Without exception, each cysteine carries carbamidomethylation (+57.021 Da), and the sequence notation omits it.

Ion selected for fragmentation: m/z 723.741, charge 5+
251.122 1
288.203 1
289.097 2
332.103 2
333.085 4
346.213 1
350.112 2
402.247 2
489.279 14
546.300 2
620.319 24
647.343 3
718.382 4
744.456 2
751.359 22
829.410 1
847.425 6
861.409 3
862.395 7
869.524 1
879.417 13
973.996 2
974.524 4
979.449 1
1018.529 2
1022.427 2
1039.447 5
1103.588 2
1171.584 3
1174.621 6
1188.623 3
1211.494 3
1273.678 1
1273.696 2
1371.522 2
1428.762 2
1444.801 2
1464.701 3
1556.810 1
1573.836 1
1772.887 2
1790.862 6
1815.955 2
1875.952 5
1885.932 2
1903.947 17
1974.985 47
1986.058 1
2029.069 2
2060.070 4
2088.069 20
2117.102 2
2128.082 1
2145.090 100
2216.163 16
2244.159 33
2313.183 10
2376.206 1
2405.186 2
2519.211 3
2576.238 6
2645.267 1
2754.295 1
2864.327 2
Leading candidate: VRDEFETFFHRPQTLALGVCN(+0.98)GCQMMSNLR (firm, 98%)
Modified residues: deamidation on N21
Molecular formula: C154H240N46O47S4
Monoisotopic mass: 3613.6687 Da
Backbone bonds with an ion: 16 of 29
Protein: Phosphoribosylformylglycinamidine synthase (purL, A0A330GIM3)
Location: 1116-1145
Taxon: Enterobacter cloacae
Measured neutral mass: 3613.669 Da
Fragment ions: y2 (288.203), y3 (402.247), y4 (489.279), y5 (620.319), y6 (751.359), y7 (879.417), y8 (1039.447), y10 (1211.494), y11 (1371.522), b11 (1464.701), b14 (1790.862), b15 (1903.947), b16 (1974.985), b17 (2088.069), b18 (2145.090), b19 (2244.159), b21 (2519.211), b22 (2576.238), b24 (2864.327), y7-H2O (861.409), y7-NH3 (862.395), y8-NH3 (1022.427), b15-H2O (1885.932), b18-NH3 (2128.082), a15 (1875.952), a17 (2060.070), a18 (2117.102), a19 (2216.163), internal-CQ (289.097), internal-CN(+0.98)G (333.085)

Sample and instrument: The analysed material came from Enterobacter cloacae. The sample: strain: ATCC 23355; material: cell lysate; extract: streptavidin enrichment of click-labelled proteins. Cleavage enzyme: trypsin. Spectra were acquired on Q Exactive Plus. The software merged each recognised isotope cluster into one peak at charge 1.